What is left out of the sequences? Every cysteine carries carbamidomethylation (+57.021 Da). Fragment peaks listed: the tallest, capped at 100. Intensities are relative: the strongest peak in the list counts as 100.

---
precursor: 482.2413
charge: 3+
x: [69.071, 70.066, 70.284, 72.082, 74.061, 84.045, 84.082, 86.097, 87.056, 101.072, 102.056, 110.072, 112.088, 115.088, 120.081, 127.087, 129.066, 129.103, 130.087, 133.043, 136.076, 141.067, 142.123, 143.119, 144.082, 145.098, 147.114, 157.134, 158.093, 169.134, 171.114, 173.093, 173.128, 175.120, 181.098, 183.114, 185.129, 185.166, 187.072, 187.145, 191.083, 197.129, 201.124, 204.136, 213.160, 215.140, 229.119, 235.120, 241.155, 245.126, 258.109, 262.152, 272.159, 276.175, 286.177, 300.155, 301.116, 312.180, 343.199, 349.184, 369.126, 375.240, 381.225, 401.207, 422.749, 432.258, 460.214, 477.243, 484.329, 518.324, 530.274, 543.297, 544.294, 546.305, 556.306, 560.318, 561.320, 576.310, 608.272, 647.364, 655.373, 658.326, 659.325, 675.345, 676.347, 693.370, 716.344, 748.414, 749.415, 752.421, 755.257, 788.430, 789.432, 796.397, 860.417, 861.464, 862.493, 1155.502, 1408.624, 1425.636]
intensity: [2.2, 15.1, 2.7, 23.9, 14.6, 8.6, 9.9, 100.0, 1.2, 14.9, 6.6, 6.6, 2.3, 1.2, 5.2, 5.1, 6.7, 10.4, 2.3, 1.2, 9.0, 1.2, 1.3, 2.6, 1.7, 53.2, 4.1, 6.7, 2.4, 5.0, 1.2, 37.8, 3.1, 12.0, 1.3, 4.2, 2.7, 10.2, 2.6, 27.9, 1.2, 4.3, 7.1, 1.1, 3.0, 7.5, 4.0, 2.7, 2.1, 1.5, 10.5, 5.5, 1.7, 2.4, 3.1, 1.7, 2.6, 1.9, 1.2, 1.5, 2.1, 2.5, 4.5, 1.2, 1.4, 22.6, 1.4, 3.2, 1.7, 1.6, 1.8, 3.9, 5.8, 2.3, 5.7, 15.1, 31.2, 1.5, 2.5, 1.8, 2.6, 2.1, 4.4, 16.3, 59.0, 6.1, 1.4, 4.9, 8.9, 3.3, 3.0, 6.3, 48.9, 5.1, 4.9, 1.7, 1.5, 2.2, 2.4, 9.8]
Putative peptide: TIAGEIGSSTM[Oxidation]PHK
Probability correct: 90%
Competing matches: none in contention
Mods: oxidation on M11
Molecular formula: C60H101N17O22S
Error: -0.5 ppm
Intensity explained: 30%
Measured neutral mass: 1443.702 Da
Labelled peaks: 147.114: y1; 74.061: y1 2+; 381.225: y3; 716.344: y6; 215.140: b2; 286.177: b3; 343.199: b4; 129.103: y1-H2O; 130.087: y1-NH3; 796.397: y8-CH4SO; 197.129: b2-H2O; 187.145: a2; 258.109: internal AGE; 300.155: internal GEI; 70.066: imm. P; 84.045: imm. E-H2O; 84.082: imm. K-NH3; 86.097: imm. L/I; 102.056: imm. E; 110.072: imm. H

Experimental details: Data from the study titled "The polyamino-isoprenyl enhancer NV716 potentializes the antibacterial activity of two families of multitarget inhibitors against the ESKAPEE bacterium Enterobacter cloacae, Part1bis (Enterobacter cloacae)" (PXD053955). Source organism: Enterobacter cloacae. Recorded for this sample: strain: ATCC 23355; material: cell lysate; extract: streptavidin enrichment of click-labelled proteins. Proteins were proteolysed with trypsin. The experiment used Q Exactive Plus as its mass spectrometer. The software merged each recognised isotope cluster into one peak at charge 1.